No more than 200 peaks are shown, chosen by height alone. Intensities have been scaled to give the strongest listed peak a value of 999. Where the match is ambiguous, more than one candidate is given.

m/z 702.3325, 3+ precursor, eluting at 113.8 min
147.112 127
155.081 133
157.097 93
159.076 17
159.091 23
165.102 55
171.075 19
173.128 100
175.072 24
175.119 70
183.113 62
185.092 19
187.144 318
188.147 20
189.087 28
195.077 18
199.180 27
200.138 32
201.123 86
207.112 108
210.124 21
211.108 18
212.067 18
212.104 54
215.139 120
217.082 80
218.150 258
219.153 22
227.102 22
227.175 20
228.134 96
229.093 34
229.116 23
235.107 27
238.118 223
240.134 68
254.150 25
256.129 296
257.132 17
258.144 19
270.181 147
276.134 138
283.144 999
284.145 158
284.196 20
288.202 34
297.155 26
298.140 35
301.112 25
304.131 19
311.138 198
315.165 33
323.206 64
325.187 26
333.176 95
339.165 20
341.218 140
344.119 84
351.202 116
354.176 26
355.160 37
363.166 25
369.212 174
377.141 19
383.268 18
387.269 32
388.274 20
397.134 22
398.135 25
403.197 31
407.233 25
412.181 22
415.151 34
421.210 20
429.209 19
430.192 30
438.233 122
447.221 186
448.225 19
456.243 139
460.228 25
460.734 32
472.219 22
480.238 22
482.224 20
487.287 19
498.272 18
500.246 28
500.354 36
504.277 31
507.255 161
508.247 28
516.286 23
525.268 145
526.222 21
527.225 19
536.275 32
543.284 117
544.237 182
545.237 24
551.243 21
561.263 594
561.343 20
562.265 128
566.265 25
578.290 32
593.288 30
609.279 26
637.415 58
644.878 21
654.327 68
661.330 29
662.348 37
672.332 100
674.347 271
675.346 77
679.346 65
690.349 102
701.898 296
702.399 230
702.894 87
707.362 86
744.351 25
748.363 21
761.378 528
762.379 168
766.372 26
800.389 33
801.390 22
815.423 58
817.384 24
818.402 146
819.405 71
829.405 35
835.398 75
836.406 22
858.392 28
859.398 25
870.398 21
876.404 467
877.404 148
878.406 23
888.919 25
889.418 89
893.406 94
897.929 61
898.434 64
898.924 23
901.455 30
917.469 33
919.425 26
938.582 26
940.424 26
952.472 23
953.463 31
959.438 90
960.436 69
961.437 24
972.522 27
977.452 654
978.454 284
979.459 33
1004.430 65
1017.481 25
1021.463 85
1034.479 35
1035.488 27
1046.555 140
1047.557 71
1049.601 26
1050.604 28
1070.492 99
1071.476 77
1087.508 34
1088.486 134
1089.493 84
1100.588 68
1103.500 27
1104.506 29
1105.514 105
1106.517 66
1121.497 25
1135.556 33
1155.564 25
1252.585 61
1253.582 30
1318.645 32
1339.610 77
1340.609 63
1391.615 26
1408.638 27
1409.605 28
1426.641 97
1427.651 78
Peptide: FYPGTLSSFQTDSINNDAK [0.99]
Molecular formula: C93H137N23O33
Theoretical neutral mass: 2103.9749 Da
Mass error: +0.4 ppm
Bond coverage: 15 of 18
Source protein: Pheromone alpha factor receptor (STE2, D6VTK4)
Position in protein: 319-337
Species: Saccharomyces cerevisiae
Peaks accounted for: {"147.11": "y1", "218.15": "y2", "333.18": "y3", "447.22": "y4", "561.26": "y5", "674.35": "y6", "761.38": "y7", "876.40": "y8", "977.45": "y9", "1105.51": "y10", "1252.59": "y11", "1339.61": "y12", "1426.64": "y13", "897.93": "y17^2", "311.14": "b2", "566.27": "b5", "679.35": "b6", "766.37": "b7", "200.14": "y2-18", "201.12": "y2-17", "315.17": "y3-18", "429.21": "y4-18", "430.19": "y4-17", "544.24": "y5-17", "744.35": "y7-17", "858.39": "y8-18", "959.44": "y9-18", "1087.51": "y10-18", "1088.49": "y10-17", "1408.64": "y13-18", "1409.61": "y13-17", "888.92": "y17-18^2", "889.42": "y17-17^2", "661.33": "b6-18", "748.36": "b7-18", "835.40": "b8-18", "283.14": "a2", "155.08": "int(PG)", "159.08": "int(GT)", "175.07": "int(SS)", "187.14": "int(TL-28)", "189.09": "int(TD-28)", "207.11": "int(SF-28)", "215.14": "int(TL)", "217.08": "int(TD)", "228.13": "int(IN)", "229.09": "int(NN)", "235.11": "int(SF)", "238.12": "int(PGT-18)", "256.13": "int(PGT)", "276.13": "int(FQ)", "301.11": "int(NDA)", "344.12": "int(NND)", "363.17": "int(SFQ)", "369.21": "int(PGTL)", "456.24": "int(PGTLS)", "188.15": "int(TL-28) 13C", "219.15": "y2 13C", "257.13": "int(PGT) 13C", "284.15": "a2 13C", "448.23": "y4 13C", "545.24": "y5-17 13C", "562.27": "y5 13C", "675.35": "y6 13C", "762.38": "y7 13C", "836.41": "b8-18 13C", "859.40": "y8-18 13C", "877.40": "y8 13C", "878.41": "y8 13C2", "898.43": "y17^2 13C", "960.44": "y9-18 13C", "961.44": "y9-18 13C2", "978.45": "y9 13C", "979.46": "y9 13C2", "1089.49": "y10-17 13C", "1106.52": "y10 13C", "1253.58": "y11 13C", "1340.61": "y12 13C", "1427.65": "y13 13C"}

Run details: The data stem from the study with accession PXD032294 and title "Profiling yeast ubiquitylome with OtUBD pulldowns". The material is from Saccharomyces cerevisiae. Sample details: material: whole cell lysate, affinity pulldown eluate; medium: YPD; time: mid-exponential phase. Protein cleavage by trypsin. Spectra were acquired on Q Exactive.